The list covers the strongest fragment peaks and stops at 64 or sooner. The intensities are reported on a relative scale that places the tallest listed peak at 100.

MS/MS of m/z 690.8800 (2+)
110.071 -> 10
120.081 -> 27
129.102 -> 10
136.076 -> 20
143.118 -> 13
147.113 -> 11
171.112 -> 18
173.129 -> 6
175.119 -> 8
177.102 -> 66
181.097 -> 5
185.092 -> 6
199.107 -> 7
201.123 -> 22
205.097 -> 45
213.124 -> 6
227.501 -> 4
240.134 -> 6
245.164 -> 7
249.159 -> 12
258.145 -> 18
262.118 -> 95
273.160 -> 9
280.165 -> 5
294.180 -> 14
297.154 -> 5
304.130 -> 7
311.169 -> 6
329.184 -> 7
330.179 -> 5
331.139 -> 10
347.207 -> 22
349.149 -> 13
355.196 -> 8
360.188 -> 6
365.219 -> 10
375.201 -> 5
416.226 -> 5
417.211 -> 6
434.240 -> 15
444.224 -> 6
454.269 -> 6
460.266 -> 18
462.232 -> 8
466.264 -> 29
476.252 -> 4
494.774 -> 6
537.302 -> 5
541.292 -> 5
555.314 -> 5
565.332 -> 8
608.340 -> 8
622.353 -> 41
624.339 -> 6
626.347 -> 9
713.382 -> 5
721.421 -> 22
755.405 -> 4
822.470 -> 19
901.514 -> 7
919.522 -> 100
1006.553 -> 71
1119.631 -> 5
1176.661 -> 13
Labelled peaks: y1 = 147.113, y2 = 294.180, y3 = 365.219, y4 = 466.264, y5 = 565.332, y6 = 622.353, y7 = 721.421, y8 = 822.470, y9 = 919.522, y9^2 = 460.266, y10 = 1006.553, y11 = 1119.631, y12 = 1176.661, b2 = 205.097, b3 = 262.118, b4 = 375.201, b5 = 462.232, y1-18 = 129.102, y3-18 = 347.207, y9-18 = 901.514, y10-18^2 = 494.774, b5-18 = 444.224, a2 = 177.102, a5 = 434.240, internal-GL-28 = 143.118, internal-GL = 171.112, internal-LS-28 = 173.129, internal-PT-18 = 181.097, internal-SP = 185.092, internal-PT = 199.107, internal-LS = 201.123, internal-GLS-18 = 240.134, internal-GLS = 258.145, internal-GVTA = 329.184, internal-GLSP = 355.196, internal-PTVGVT = 555.314, F immonium = 120.081
Leading candidate: GFGLSPTVGVTAFK
Match probability: 99%
Formula: C65H101N15O18 | Monoisotopic mass: 1379.7449 Da | Error: +0.4 ppm | Taxon: Bos taurus | Observed mass: 1379.745 Da | Order not fixed by the main ion series: G1-F2

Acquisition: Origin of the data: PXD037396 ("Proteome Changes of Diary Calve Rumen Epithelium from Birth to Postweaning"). The sample was sourced from Bos taurus. Experimental condition: strain: Holstein; material: rumen epithelium. Digest: trypsin. Acquisition: HCD on Q Exactive HF.